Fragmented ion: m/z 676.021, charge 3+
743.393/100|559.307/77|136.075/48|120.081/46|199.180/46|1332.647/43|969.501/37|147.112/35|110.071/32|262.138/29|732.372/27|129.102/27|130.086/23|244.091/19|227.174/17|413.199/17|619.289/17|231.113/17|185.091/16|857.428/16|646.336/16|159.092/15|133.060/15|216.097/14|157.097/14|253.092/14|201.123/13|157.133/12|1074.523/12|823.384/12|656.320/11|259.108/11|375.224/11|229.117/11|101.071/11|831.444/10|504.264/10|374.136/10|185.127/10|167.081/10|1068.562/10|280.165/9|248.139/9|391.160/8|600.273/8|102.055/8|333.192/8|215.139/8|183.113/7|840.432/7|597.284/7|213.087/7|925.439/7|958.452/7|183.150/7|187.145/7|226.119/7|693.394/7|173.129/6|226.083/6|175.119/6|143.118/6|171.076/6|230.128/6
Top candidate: IITLHDFEVTNPSPSLDK (prob. 0.99)
Modifications: none; Chemical formula: C91H144N22O30; Explained intensity: 62%; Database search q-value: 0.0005; Order not fixed by the main ion series: T3-D6, F7-E8, P14-S15
Annotation:
743.393/100 = y7|559.307/77 = y5|136.075/48 = ?|120.081/46 = immonium F|199.180/46 = a2|1332.647/43 = ?|969.501/37 = b8|147.112/35 = y1|110.071/32 = immonium H|262.138/29 = y2|732.372/27 = ?|129.102/27 = y1-18|130.086/23 = y1-17|244.091/19 = ?|227.174/17 = b2|413.199/17 = int(PSLD)|619.289/17 = ?|231.113/17 = ?|185.091/16 = int(PS)|857.428/16 = y8|646.336/16 = y6|159.092/15 = ?|133.060/15 = ?|216.097/14 = int(TN)|157.097/14 = int(PS-28)|253.092/14 = int(HD)|201.123/13 = int(VT)|157.133/12 = ?|1074.523/12 = ?|823.384/12 = ?|656.320/11 = ?|259.108/11 = ?|375.224/11 = y3|229.117/11 = int(EV)|101.071/11 = ?|831.444/10 = ?|504.264/10 = ?|374.136/10 = ?|185.127/10 = ?|167.081/10 = int(PS-18)|1068.562/10 = b9|280.165/9 = ?|248.139/9 = ?|391.160/8 = ?|600.273/8 = ?|102.055/8 = immonium E|333.192/8 = ?|215.139/8 = int(IT)|183.113/7 = int(VT-18)|840.432/7 = ?|597.284/7 = int(PSPSLD)|213.087/7 = ?|925.439/7 = ?|958.452/7 = ?|183.150/7 = ?|187.145/7 = int(IT-28)|226.119/7 = ?|693.394/7 = b6|173.129/6 = int(VT-28)|226.083/6 = ?|175.119/6 = ?|143.118/6 = ?|171.076/6 = ?|230.128/6 = ?

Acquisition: Proteolysis: trypsin. Which instrument? Q Exactive. The peak lists were processed by MaxQuant, which moves fragments of known charge to their 1+ m/z.